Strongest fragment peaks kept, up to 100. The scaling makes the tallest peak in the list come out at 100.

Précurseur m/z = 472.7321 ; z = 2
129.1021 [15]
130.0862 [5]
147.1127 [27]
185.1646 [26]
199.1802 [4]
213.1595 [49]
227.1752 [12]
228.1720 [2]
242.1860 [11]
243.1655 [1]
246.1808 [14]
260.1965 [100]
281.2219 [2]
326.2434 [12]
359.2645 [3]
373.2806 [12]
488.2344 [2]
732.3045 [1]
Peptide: VIEDPEDK - 0.90
Elemental formula: C40H65N9O17; Calculated monoisotopic mass: 943.4498 Da; Precursor error: -0.2 ppm; Bonds covered: 3 of 7; Observed mass: 943.450 Da; Order not fixed by the main ion series: V1-I2, E3-D4, P5-D7
Fragment annotation:
129.1021  y(1)-H2O+
130.0862  y(1)-NH3+
147.1127  y(1)+
185.1646  a(2)+
213.1595  b(2)+
488.2344  y(4)+
732.3045  y(6)+

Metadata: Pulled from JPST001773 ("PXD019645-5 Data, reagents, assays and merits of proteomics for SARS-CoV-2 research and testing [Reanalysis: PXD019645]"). Proteins were digested with trypsin. Instrument of acquisition: Orbitrap Fusion Lumos.